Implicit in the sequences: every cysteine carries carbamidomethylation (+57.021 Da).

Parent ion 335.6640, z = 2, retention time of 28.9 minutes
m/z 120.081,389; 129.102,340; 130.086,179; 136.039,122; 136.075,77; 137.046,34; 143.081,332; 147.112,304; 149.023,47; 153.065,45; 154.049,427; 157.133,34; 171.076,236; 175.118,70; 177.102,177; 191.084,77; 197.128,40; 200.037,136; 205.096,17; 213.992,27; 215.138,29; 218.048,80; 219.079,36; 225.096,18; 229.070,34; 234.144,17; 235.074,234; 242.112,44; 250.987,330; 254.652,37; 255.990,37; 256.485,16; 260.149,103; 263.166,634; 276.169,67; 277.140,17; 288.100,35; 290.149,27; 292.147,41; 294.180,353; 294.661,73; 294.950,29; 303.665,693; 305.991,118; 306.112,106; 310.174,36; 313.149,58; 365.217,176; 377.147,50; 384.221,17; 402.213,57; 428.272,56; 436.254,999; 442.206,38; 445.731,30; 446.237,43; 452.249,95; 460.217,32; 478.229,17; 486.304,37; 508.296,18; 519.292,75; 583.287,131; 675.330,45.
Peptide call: SM[Oxidation]AAFK
Est. probability: 99%
Elemental formula: C29H47N7O9S
Theoretical neutral mass: 669.3156 Da
Precursor mass error: -3.2 ppm
Intensity explained: 56%
Source protein: Rho guanine nucleotide exchange factor 7 (ARHGEF7, Q14155)
Organism: Homo sapiens
Observed mass: 669.313 Da
Order taken from the database: none
Peak labels: 147.112 is y1; 294.180 is y2; 365.217 is y3; 436.254 is y4; 583.287 is y5; 292.147 is y5++; 235.074 is b2; 306.112 is b3; 377.147 is b4; 129.102 is y1-H2O; 130.086 is y1-NH3; 276.169 is y2-H2O; 519.292 is y5-CH4SO; 260.149 is y5-CH4SO++; 171.076 is b2-CH4SO; 242.112 is b3-CH4SO; 288.100 is b3-H2O; 313.149 is b4-CH4SO; 460.217 is b5-CH4SO; 303.665 is precursor-CH4SO++; 290.149 is AAF internal; 120.081 is imm. F

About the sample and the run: The sample is from Homo sapiens. Proteins were proteolysed with trypsin. Fragmentation technique: HCD.